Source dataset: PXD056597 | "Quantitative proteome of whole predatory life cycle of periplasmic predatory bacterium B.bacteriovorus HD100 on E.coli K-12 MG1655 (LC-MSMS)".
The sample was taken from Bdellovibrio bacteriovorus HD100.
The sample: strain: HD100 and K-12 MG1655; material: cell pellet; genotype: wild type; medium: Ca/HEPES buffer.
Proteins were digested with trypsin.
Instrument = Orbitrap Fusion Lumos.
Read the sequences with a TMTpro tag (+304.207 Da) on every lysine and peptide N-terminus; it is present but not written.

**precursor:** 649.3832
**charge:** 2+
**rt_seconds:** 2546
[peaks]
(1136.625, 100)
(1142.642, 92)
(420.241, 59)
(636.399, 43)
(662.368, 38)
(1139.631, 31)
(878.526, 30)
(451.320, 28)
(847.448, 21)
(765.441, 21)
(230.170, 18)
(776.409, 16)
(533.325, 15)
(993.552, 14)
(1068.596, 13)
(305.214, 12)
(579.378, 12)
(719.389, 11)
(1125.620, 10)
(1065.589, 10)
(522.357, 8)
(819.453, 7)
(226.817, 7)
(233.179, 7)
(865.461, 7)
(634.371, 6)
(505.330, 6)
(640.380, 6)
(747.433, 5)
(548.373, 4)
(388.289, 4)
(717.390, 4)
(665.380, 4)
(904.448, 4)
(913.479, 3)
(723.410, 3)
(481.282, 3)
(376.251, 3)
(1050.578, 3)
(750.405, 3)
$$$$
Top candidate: DIEGGAK (confidence 99%)
Modifications: only the fixed ones
Monoisotopic mass: 1296.7535 Da
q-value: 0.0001
From protein: Electron transfer flavoprotein subunit beta (etfB, Q6MRQ2)
Protein positions: 159-165
Protein's organism: Bdellovibrio bacteriovorus
Order taken from the database: none
Interpreted peaks:
m/z 420.24: b1
m/z 636.40: y4
m/z 662.37: b3
m/z 878.53: y6
m/z 451.32: y1
m/z 847.45: b6
m/z 765.44: y5
m/z 776.41: b5
m/z 533.33: b2
m/z 305.21: intact tag
m/z 579.38: y3
m/z 719.39: b4
m/z 522.36: y2
m/z 819.45: a6
m/z 634.37: a3
m/z 505.33: a2
m/z 640.38: parent-H2O²⁺
m/z 747.43: y5-H2O